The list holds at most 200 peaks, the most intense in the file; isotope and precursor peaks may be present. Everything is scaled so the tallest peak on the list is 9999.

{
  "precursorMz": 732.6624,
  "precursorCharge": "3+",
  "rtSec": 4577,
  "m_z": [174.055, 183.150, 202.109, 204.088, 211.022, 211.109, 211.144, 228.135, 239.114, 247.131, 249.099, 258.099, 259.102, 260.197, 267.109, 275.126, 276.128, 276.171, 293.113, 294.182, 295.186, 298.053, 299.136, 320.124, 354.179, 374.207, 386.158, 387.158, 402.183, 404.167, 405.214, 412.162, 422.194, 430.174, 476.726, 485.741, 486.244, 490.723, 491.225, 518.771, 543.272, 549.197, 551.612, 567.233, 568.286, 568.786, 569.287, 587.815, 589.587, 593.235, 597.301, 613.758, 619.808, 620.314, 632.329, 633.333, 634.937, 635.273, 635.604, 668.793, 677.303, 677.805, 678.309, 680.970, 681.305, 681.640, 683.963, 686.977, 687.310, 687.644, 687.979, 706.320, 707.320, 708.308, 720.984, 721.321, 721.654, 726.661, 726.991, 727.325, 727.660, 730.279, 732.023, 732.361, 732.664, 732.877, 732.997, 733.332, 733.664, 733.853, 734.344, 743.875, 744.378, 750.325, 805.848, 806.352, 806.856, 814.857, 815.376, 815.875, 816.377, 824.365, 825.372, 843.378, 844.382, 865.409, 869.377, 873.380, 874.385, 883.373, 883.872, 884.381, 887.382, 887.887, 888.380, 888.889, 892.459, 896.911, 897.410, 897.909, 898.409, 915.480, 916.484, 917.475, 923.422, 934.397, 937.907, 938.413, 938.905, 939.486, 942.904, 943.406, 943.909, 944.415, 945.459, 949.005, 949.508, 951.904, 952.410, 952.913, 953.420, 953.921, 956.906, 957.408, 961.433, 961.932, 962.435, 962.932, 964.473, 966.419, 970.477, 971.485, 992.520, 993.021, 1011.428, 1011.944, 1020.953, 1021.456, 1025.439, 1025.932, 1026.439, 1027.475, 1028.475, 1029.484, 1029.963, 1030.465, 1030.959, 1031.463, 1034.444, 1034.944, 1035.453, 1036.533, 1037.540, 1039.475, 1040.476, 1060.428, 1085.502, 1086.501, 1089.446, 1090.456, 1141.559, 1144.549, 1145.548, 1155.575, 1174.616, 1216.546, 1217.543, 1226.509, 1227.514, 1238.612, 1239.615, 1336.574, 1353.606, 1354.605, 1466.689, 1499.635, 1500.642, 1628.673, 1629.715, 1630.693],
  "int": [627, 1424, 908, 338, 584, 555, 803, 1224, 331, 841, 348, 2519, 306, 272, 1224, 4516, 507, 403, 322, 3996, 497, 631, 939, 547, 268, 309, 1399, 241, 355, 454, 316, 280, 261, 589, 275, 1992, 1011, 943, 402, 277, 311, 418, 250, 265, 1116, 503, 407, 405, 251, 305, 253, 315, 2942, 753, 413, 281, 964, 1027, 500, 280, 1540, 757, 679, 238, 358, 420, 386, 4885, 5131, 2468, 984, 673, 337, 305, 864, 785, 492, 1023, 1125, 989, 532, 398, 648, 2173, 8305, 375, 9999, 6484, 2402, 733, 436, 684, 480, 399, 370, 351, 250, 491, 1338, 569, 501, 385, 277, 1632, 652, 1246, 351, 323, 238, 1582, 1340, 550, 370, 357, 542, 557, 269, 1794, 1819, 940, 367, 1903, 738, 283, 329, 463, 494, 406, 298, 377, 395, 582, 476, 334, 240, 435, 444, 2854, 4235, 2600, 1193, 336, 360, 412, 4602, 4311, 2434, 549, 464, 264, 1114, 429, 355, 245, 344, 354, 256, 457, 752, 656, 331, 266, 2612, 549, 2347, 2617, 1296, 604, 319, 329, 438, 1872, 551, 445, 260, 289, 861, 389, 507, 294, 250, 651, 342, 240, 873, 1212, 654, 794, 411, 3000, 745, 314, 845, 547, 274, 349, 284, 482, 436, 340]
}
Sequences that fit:
- HHEYYLHMDGRGNYEFK (0.99)
Modified residues: none | Elemental formula: C99H134N28O28S | Error: +0.5 ppm | Source protein: ATP-binding cassette sub-family D member 3 (Abcd3, P55096) | Position in protein: 632-648 | Protein's organism: Mus musculus
Matched peaks:
internal-HE-CO: 239.114
a2: 247.131
internal-HE-H2O: 249.099
internal-HE: 267.109
b2: 275.126
b2 isotope: 276.128
y2-H2O: 276.171
internal-EY: 293.113
y2: 294.182
y2 isotope: 295.186
b3-H2O: 386.158
b3-H2O isotope: 387.158
b3: 404.167
y3-H2O: 405.214
internal-HEY-H2O: 412.162
b6^2: 422.194
internal-HEY: 430.174
y8^2: 485.741
y8^2 isotope: 486.244
b7^2: 490.723
b7^2 isotope: 491.225
b4: 567.233
internal-HEYY: 593.235
b9^2: 613.758
y11-NH3^2: 668.793
y11^2: 677.303
y11^2 isotope: 677.805
y11^2 2nd isotope: 678.309
y16^3: 686.977
y16^3 isotope: 687.310
y16^3 2nd isotope: 687.644
y16^3 3rd isotope: 687.979
precursor-H2O^3: 726.661
precursor-H2O^3 isotope: 726.991
precursor-H2O^3 2nd isotope: 727.325
precursor-H2O^3 3rd isotope: 727.660
precursor^3: 732.664
precursor^3 isotope: 732.997
precursor^3 2nd isotope: 733.332
precursor^3 3rd isotope: 733.664
b13^2: 805.848
b13^2 isotope: 806.352
b13^2 2nd isotope: 806.856
y13^2: 815.376
y13^2 isotope: 815.875
y13^2 2nd isotope: 816.377
b6: 843.378
b6 isotope: 844.382
b14^2: 887.382
b14^2 isotope: 887.887
y14^2: 896.911
y14^2 isotope: 897.410
y14^2 2nd isotope: 897.909
y14^2 3rd isotope: 898.409
b15-H2O^2: 942.904
b15-H2O^2 isotope: 943.406
b15-H2O^2 2nd isotope: 943.909
b15-H2O^2 3rd isotope: 944.415
b15^2: 951.904
b15^2 isotope: 952.410
b15^2 2nd isotope: 952.913
b15^2 3rd isotope: 953.420
y15^2: 961.433
y15^2 isotope: 961.932
y15^2 2nd isotope: 962.435
y15^2 3rd isotope: 962.932
y8: 970.477
y8 isotope: 971.485
y16-H2O^2: 1020.953
y16-NH3^2: 1021.456
b16^2: 1025.439
b16^2 isotope: 1025.932
b16^2 2nd isotope: 1026.439
y16^2: 1029.963
y16^2 isotope: 1030.465
y16^2 2nd isotope: 1030.959
y16^2 3rd isotope: 1031.463
y9: 1085.502
y9 isotope: 1086.501
y10: 1216.546
y10 isotope: 1217.543
b9: 1226.509
b9 isotope: 1227.514
y11-NH3: 1336.574
y11: 1353.606
y11 isotope: 1354.605
y12: 1466.689
Probably co-isolated: VQPIYGGTNEIM[Oxidation]K (2+), giving b2 228.135, y8 865.409, y9 1028.475, y10 1141.559, y11 1238.612

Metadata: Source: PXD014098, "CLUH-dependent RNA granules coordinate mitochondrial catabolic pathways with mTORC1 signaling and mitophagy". Source species: Mus musculus. Recorded for this sample: material: primary hepatocytes; genotype: liver-specific Cluh knockout. The enzyme used for digestion was trypsin. The mass spectrometer used was Q Exactive, with HCD as the fragmentation method.